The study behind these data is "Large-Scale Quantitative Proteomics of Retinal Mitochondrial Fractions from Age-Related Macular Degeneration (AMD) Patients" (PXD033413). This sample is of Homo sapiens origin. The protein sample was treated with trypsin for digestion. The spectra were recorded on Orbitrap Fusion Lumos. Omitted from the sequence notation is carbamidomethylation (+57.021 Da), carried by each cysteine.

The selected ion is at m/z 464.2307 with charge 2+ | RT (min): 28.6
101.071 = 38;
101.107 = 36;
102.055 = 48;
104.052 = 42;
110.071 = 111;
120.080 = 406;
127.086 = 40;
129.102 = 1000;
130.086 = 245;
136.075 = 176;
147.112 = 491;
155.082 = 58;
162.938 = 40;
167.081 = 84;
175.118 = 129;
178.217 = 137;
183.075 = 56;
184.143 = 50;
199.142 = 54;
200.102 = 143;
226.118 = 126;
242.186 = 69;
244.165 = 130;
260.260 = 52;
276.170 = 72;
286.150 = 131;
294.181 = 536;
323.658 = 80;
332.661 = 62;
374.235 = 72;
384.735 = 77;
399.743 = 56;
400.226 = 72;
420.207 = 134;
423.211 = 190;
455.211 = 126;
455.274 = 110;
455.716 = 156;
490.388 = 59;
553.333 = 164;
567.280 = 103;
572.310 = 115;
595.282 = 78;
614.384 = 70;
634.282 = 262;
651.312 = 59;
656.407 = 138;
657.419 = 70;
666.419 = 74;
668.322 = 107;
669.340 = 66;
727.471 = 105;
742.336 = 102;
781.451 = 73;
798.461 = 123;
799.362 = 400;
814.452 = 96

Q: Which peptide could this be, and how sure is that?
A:
#1 KGFGEDFK 0.99

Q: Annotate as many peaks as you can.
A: 101.107 (a1), 102.055 (imm(E)), 120.080 (imm(F)), 129.102 (y1-H2O), 130.086 (y1-NH3), 147.112 (y1), 276.170 (y2-H2O), 294.181 (y2), 455.716 (parent-NH3 2+), 634.282 (b6), 742.336 (y6), 799.362 (y7)

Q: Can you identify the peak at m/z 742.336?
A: Ion: y6. m/z: 742.336. Corresponds to the last 6 residues (FGEDFK), charge 1+.